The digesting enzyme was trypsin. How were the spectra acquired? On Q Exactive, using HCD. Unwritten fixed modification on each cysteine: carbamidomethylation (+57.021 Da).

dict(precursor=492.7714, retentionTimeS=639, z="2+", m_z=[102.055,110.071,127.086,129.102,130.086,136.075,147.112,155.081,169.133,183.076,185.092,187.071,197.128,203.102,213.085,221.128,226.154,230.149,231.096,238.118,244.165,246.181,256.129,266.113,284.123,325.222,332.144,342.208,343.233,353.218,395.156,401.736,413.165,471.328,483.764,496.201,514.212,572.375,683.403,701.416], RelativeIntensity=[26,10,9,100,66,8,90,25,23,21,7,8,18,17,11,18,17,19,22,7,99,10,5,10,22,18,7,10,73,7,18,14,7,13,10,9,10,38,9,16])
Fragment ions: 147.112 (y1), 246.181 (y2), 343.233 (y3), 471.328 (y4), 572.375 (y5), 701.416 (y6), 401.736 (y7^2), 183.076 (b2), 284.123 (b3), 413.165 (b4), 514.212 (b5), 129.102 (y1-H2O), 130.086 (y1-NH3), 325.222 (y3-H2O), 683.403 (y6-H2O), 342.208 (y6-H2O^2), 266.113 (b3-H2O), 395.156 (b4-H2O), 496.201 (b5-H2O), 155.081 (a2), 256.129 (a3), 483.764 (precursor-H2O^2), 169.133 (int(PV-CO)), 197.128 (int(PV)), 203.102 (int(TE-CO)), 213.085 (int(TE-H2O)), 226.154 (int(KP)), 230.149 (int(TK)), 231.096 (int(TE)), 332.144 (int(TET)), 102.055 (Imm-E)
Possible peptides:
1) (-17.03)-QATETKPVK: very strong, 99%
Modified residues: cyclisation to pyroglutamate on the N-terminus; Elemental formula: C43H73N11O15; Monoisotopic mass: 983.5288 Da; Precursor mass error: -0.5 ppm; Explained intensity: 81%; Bonds covered: 7 of 8; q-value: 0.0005; Residues whose order the peaks leave open: Q1-A2